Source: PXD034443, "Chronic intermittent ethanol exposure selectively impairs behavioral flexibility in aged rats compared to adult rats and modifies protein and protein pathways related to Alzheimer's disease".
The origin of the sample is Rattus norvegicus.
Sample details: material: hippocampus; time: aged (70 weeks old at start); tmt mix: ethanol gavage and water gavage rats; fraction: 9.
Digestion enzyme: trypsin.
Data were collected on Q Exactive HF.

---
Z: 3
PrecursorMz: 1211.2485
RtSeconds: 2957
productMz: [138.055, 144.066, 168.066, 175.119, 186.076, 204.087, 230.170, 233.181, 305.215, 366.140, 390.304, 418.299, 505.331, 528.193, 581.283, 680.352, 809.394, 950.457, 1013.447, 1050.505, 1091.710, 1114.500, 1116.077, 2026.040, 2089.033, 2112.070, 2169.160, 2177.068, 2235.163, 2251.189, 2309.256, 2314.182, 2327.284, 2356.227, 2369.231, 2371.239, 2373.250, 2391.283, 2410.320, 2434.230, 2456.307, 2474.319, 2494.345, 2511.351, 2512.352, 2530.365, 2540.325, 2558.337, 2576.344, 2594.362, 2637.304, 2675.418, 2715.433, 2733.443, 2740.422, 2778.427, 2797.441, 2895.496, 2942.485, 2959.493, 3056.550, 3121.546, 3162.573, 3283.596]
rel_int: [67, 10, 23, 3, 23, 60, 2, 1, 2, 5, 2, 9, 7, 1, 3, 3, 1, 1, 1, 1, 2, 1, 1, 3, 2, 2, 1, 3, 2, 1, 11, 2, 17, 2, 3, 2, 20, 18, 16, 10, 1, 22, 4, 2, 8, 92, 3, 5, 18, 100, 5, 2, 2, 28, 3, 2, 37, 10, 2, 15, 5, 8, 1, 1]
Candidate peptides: no reliable match
Neutral mass: 3630.724 Da